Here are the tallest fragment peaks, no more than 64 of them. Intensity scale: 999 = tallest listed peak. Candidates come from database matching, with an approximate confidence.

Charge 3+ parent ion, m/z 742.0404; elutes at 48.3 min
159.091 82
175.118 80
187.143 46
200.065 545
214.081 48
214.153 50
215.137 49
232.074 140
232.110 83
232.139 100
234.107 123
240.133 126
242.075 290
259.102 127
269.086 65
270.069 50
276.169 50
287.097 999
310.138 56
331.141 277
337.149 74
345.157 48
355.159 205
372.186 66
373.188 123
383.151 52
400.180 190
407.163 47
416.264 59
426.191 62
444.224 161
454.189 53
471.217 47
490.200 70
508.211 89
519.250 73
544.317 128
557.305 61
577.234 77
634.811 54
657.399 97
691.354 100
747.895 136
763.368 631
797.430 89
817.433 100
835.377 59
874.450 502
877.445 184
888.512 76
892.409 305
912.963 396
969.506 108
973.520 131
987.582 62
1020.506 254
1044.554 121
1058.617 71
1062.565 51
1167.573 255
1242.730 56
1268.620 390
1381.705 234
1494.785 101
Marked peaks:
mz,ion
175.118,y1
232.139,y2
519.250,y5
763.368,y7
892.409,y8
1020.506,y9
1167.573,y10
1268.620,y11
634.811,y11 2+
1381.705,y12
691.354,y12 2+
1494.785,y13
747.895,y13 2+
797.430,y14 2+
877.445,y15 2+
912.963,y16 2+
969.506,y17 2+
287.097,b2
400.180,b3
471.217,b4
269.086,b2-H2O
270.069,b2-NH3
383.151,b3-NH3
454.189,b4-NH3
259.102,a2
372.186,a3
187.143,internal LT-CO
215.137,internal LT
232.074,internal AC(cam)
276.169,internal FK
331.141,internal AC(cam)V
345.157,internal IAC(cam)
373.188,internal C(cam)VI
444.224,internal IAC(cam)V
Shortlist: {"D(cam)NIAC(cam)VILTFKEPFGTEGR": 0.45, "(cam)-DNIAC(cam)VILTFKEPFGTEGR": 0.15, "another sequence or form": 0.40}
Precursor neutral mass: 2223.099 Da

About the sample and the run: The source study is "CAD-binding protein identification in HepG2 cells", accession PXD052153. Sample from Homo sapiens. Conditions of this sample: strain: HepG2; material: cell lysate; genotype: stable expression of FLAG-tagged CAD; treatment: pull-down with bait FLAG-CAD; extract: anti-FLAG M2 affinity purification, on-bead tryptic digest. The peptides result from digestion with trypsin. Precursors were fragmented using HCD; instrument: Q Exactive.